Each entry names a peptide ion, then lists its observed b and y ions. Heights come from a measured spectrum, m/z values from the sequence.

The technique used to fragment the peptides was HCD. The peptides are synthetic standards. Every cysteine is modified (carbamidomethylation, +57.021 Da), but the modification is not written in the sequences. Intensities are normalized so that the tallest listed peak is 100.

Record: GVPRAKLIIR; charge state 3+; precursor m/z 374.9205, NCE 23
157.097 6 b2
257.689 1 y4^2
288.203 2 y2
361.737 1 b7^2
401.287 3 y3
483.832 100 y8^2
514.371 2 y4
609.383 2 b6

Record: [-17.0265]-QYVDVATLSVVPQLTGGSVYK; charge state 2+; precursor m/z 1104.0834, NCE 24
147.113 2 y1
310.176 5 y2
374.171 2 b3
409.245 1 y3
489.198 14 b4
588.266 36 b5
610.320 5 y6
659.304 23 b6
711.367 3 y7
760.351 19 b7
824.451 2 y8
873.435 12 b8
960.467 9 b9
1049.563 100 y10
1059.536 2 b10
1148.631 59 y11
1158.604 10 b11
1247.699 15 y12
1334.731 42 y13
1447.816 10 y14
1548.863 12 y15
1619.900 6 y16

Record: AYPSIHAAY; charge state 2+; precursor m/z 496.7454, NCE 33
182.081 42 y1
235.108 22 b2
253.118 19 y2
324.155 3 y3
370.690 3 b7^2
379.695 100 y7^2
461.214 36 y4
574.298 10 y5
661.330 27 y6
740.373 7 b7
758.383 80 y7

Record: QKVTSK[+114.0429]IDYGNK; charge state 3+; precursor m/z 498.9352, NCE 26
147.113 6 y1
257.161 1 b2
261.156 4 y2
298.637 1 y5^2
318.177 16 y3
355.179 5 y6^2
356.229 6 b3
393.727 8 b6^2
450.269 7 b7^2
457.277 3 b4
476.248 12 y7^2
481.241 49 y4
507.783 3 b8^2
519.764 14 y8^2
544.309 8 b5
570.288 12 y9^2
589.314 1 b9^2
596.267 100 y5
619.822 14 y10^2
674.846 3 b11^2
683.870 9 y11^2
709.352 55 y6
786.447 2 b6
951.489 1 y7
1139.569 1 y9

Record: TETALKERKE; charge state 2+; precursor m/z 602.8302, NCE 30
148.060 10 y1
231.098 55 b2
276.155 8 y2
332.145 25 b3
403.182 22 b4
432.257 20 y3
437.261 12 y7^2
487.785 100 y8^2
529.304 64 b9^2
552.306 24 y9^2
561.299 38 y4
689.394 64 y5
773.404 8 b7
802.478 38 y6
873.515 31 y7
974.563 52 y8

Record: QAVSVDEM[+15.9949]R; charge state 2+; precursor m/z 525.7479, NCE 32
175.119 7 y1
200.103 33 b2
299.171 24 b3
322.154 14 y2
376.666 3 y6^2
426.200 2 y7^2
451.197 23 y3
566.224 75 y4
665.292 36 y5
752.324 100 y6
851.393 50 y7
922.430 9 y8

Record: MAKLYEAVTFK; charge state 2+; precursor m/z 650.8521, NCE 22
147.113 9 y1
203.085 8 b2
294.181 9 y2
331.180 27 b3
395.229 17 y3
444.264 48 b4
494.297 5 y4
549.813 100 y9^2
565.334 11 y5
585.332 26 y10^2
607.327 12 b5
694.377 18 y6
736.370 6 b6
807.407 3 b7
857.440 55 y7
906.475 7 b8
970.524 44 y8
1007.523 4 b9
1098.619 7 y9
1169.656 4 y10

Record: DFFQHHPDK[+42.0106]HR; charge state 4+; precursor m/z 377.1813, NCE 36
156.593 3 y2^2
175.119 40 y1
241.645 13 y3^2
263.103 3 b2
299.159 2 y4^2
312.178 18 y2
347.685 28 y5^2
416.215 13 y6^2
482.283 49 y3
484.744 2 y7^2
597.310 39 y4
694.363 100 y5
831.422 14 y6

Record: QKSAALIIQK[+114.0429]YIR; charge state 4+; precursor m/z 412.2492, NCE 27
175.119 32 y1
243.637 5 b5^2
288.203 29 y2
300.179 7 b6^2
347.206 8 y4^2
411.235 20 y5^2
451.266 61 y3
467.777 62 y6^2
486.267 28 b5
524.319 28 y7^2
599.351 48 b6
693.404 75 y4
695.414 23 y11^2
712.435 14 b7
821.463 100 y5
934.547 29 y6

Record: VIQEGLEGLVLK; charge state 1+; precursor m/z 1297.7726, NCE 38
147.113 47 y1
213.160 65 b2
260.197 92 y2
341.218 73 b3
359.265 54 y3
470.261 71 b4
472.349 19 y4
527.282 100 b5
529.371 84 y5
640.366 36 b6
658.413 40 y6
826.430 79 b8
828.519 29 y8
939.515 25 b9

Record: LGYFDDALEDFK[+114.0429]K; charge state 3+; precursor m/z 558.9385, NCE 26
147.113 8 y1
171.113 18 b2
268.663 2 y3^2
326.177 3 y4^2
334.176 10 b3
389.251 12 y2
390.698 5 y5^2
447.240 14 y6^2
481.245 2 b4
482.759 2 y7^2
536.319 22 y3
540.272 9 y8^2
596.271 5 b5
597.786 8 y9^2
651.346 66 y4
671.320 37 y10^2
711.298 20 b6
752.851 36 y11^2
780.389 100 y5
781.362 91 y12^2
782.336 65 b7
893.473 27 y6
895.420 13 b8
964.510 7 y7
1079.537 6 y8
1139.489 3 b10
1194.564 11 y9
1341.632 3 y10

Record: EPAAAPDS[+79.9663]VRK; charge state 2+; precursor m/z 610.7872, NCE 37
147.113 18 y1
227.103 20 b2
298.140 18 b3
303.214 25 y2
369.177 21 b4
391.184 42 y6^2
402.282 55 y3
440.214 14 b5
537.267 25 b6
569.281 32 y4
781.360 100 y6
852.398 26 y7
994.472 14 y9

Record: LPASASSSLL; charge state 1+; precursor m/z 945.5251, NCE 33
211.144 100 b2
245.186 18 y2
282.181 85 b3
332.218 5 y3
369.213 92 b4
419.250 5 y4
440.250 98 b5
506.282 7 y5
527.282 57 b6
577.319 8 y6
614.314 28 b7
664.351 15 y7
701.346 57 b8
735.388 3 y8
814.430 43 b9
832.441 67 y9